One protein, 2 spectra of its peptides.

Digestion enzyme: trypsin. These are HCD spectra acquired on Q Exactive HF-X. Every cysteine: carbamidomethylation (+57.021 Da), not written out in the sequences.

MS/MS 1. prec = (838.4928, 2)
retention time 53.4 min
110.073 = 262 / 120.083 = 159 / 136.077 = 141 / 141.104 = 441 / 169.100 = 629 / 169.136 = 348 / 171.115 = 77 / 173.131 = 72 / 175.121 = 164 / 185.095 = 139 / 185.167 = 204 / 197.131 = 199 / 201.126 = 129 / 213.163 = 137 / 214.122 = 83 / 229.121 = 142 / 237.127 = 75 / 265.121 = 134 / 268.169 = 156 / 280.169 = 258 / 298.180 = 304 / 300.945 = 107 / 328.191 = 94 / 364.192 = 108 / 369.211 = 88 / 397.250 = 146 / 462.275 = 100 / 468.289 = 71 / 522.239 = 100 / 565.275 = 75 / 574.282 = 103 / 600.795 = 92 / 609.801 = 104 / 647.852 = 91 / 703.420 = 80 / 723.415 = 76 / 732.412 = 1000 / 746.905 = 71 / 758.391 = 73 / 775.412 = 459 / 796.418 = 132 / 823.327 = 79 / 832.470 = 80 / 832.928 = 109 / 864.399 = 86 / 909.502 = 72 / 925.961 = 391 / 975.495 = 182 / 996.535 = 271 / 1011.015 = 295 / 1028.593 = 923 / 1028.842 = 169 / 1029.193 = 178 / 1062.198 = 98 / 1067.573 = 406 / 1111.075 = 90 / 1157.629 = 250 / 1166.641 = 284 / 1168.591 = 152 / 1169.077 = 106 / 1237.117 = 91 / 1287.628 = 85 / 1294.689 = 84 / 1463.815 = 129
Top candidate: IVPSIVASINQHLER, near certain, 99%
Peak labels: 110.07 (immonium H), 175.12 (y1), 185.17 (a2), 213.16 (b2), 280.17 (int PSI-H2O), 298.18 (int PSI), 397.25 (b4), 468.29 (int PSIVA), 732.41 (y13++), 796.42 (y6), 909.50 (y7), 996.54 (y8), 1067.57 (y9), 1166.64 (y10), 1463.82 (y13)
Probable second peptide in the scan: APVTYVFTHDSIAVGEDGPTHEPVEQLSSLR, charge 4, m/z 838.68; its peaks: 169.10 (b2), 268.17 (b3), 462.28 (y4), 703.42 (y6), 1028.59 (y9), 1157.63 (y10), 1294.69 (y11)

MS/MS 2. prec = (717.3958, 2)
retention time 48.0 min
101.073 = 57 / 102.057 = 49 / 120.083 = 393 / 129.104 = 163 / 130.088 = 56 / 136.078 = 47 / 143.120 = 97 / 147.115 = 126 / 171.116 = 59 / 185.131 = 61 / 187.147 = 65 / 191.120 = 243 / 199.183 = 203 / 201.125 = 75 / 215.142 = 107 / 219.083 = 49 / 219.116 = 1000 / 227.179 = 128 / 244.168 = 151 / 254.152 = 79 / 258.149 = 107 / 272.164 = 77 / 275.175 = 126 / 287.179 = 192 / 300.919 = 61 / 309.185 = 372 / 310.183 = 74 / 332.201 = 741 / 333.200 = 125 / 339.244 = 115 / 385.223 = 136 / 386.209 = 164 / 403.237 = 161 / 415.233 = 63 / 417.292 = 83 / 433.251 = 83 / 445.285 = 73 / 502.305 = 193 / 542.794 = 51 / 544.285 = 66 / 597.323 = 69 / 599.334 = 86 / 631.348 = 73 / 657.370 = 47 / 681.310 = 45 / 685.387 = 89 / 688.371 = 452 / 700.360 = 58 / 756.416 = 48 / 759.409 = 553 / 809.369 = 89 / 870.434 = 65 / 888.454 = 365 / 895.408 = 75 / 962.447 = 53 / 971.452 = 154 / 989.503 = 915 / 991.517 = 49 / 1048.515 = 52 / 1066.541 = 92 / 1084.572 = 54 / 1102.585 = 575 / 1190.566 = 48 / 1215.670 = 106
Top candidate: FAILTEAGEVQQK, near certain, 99%
Peak labels: 101.07 (immonium Q), 102.06 (immonium E), 120.08 (immonium F), 129.10 (y1-H2O), 130.09 (y1-NH3), 147.12 (y1), 185.13 (int AI), 187.15 (int LT-CO), 191.12 (a2), 199.18 (int IL-CO), 215.14 (int LT), 219.12 (b2), 227.18 (int IL), 258.15 (y2-NH3), 275.18 (y2), 332.20 (b3), 385.22 (y3-H2O), 386.21 (y3-NH3), 403.24 (y3), 417.29 (a4), 445.29 (b4), 502.31 (y4), 542.79 (y10-H2O++), 599.33 (y11-H2O++), 631.35 (y5), 657.37 (b6-H2O), 688.37 (y6), 759.41 (y7), 870.43 (y8-H2O), 888.45 (y8), 989.50 (y9), 1084.57 (y10-H2O), 1102.59 (y10), 1215.67 (y11)

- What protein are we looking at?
  Glucokinase (RAK27_06255, A0AAW9JSJ6, Carnobacterium maltaromaticum).

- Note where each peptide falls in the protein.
  FAILTEAGEVQQK (17-29), IVPSIVASINQHLER (43-57).

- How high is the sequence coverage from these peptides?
  Together they cover 28 out of 322 residues (9%).